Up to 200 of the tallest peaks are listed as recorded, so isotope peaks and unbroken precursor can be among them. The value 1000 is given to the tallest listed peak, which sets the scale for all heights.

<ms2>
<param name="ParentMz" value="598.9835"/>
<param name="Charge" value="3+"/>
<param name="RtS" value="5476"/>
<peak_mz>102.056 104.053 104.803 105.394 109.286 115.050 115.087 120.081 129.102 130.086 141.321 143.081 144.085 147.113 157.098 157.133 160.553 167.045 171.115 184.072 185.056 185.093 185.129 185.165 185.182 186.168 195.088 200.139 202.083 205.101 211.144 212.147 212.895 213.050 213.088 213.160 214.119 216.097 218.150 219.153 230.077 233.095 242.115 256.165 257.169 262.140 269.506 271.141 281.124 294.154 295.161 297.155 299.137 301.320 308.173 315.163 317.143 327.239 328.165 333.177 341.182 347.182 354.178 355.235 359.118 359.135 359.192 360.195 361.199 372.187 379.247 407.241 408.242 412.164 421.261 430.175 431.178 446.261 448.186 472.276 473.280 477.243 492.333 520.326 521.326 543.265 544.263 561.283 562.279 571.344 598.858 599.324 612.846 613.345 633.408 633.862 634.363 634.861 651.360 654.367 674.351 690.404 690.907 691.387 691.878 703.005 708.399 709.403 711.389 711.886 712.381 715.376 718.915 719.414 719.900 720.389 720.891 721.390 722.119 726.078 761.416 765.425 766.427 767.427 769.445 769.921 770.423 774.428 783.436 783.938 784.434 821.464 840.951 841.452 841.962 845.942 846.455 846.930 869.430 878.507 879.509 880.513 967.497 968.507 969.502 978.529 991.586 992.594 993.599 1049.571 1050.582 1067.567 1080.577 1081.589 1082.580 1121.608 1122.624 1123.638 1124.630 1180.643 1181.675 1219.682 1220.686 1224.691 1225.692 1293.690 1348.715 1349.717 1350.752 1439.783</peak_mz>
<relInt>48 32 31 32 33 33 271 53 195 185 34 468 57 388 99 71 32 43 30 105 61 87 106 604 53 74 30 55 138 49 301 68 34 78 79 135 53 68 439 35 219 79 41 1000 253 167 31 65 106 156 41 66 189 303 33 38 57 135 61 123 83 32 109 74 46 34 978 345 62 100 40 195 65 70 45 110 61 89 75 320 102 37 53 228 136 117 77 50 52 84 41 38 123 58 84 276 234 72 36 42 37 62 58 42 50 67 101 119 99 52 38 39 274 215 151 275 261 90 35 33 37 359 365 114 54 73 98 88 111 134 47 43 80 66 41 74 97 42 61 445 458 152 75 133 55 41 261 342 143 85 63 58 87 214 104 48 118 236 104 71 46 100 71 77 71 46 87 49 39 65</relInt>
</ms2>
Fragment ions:
m/z 218.150: y2
m/z 147.113: y1
m/z 633.862: y11++
m/z 718.915: y13++
m/z 634.363: y11++ isotope
m/z 230.077: b2
m/z 719.414: y13++ isotope
m/z 129.102: y1-H2O
m/z 130.086: y1-NH3
m/z 202.083: a2
m/z 783.938: y14++ isotope
m/z 333.177: y3
m/z 783.436: y14++
m/z 446.261: y4
m/z 774.428: y14-H2O++
m/z 840.951: y15++
m/z 213.050: b2-NH3
m/z 634.861: y11++ 2nd isotope
m/z 841.452: y15++ isotope
m/z 690.404: y12++
m/z 690.907: y12++ isotope
m/z 200.139: y2-H2O
m/z 120.081: Imm-F
m/z 102.056: Imm-E
m/z 784.434: y14++ 2nd isotope
m/z 359.118: b3
m/z 315.163: y3-H2O
m/z 219.153: y2 isotope
Possible identities:
1. NDEGIAYRGLFIIDAK: 99%
Modifications: none
Formula: C81H127N21O25
Calculated monoisotopic mass: 1793.9312 Da
Explained intensity: 18%
Protein match: Peroxiredoxin-2 (Prdx2, Q61171)
Residues: 120-135
Taxon: Mus musculus
Residues whose order the peaks leave open: A6-I12
Probable co-eluting peptide: AALVGGTTMIIGHVLPDK (3+, m/z 598.34): b2 143.081, b3 256.165, y2 262.140, b4 355.235, y3 359.192, y4 472.276, y5 571.344, y6 708.399, y7 765.425, y8 878.507, y9 991.586

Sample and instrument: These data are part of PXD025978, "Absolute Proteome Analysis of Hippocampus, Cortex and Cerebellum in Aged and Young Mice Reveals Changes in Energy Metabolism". The sample was prepared from Mus musculus. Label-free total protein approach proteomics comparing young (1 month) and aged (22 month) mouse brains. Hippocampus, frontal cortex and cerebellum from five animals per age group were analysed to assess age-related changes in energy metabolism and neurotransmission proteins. Sample details: strain: C57BL/10J; extract: SDS lysate, MED FASP LysC and trypsin digest. Protease used: trypsin. Instrument = Q Exactive HF; fragmentation = HCD.